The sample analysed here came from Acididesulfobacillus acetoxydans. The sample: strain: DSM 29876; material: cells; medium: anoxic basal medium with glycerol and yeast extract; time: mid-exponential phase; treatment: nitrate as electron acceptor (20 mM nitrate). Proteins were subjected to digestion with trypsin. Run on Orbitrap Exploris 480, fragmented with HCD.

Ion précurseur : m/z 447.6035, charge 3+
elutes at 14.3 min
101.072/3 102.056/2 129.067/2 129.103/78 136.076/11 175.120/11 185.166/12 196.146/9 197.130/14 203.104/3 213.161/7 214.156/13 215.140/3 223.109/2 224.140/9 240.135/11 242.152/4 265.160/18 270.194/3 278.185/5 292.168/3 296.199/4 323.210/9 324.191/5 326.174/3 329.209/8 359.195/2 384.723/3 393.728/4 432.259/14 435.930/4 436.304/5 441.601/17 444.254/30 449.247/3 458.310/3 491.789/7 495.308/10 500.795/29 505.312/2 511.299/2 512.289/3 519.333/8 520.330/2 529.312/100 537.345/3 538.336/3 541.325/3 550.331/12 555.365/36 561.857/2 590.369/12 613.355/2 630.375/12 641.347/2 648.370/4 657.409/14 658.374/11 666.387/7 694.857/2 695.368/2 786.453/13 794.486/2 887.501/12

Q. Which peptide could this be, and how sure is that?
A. QLVLTEKPSVAR (99%)

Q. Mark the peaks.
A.
101.072  a1
102.056  Imm-E
175.120  y1
185.166  internal LV-CO
197.130  internal LT-H2O
213.161  internal LV
214.156  a2
215.140  internal LT
224.140  b2-H2O
242.152  b2
265.160  y5 2+
323.210  b3-H2O
324.191  b3-NH3
329.209  y6 2+
359.195  internal TEK
384.723  y7-H2O 2+
393.728  y7 2+
432.259  y4
441.601  parent-H2O 3+
444.254  y8 2+
491.789  y9-H2O 2+
500.795  y9 2+
511.299  y5-H2O
512.289  y5-NH3
529.312  y5
537.345  b5-H2O
541.325  y10-H2O 2+
550.331  y10 2+
657.409  y6
666.387  b6-H2O
786.453  y7
794.486  b7-H2O
887.501  y8
Apparently also in the isolation window: RLPQYKPAVLR (3+, m/z 447.61): b2 270.194, y4 458.310, b4 495.308, y5 555.365, b5 658.374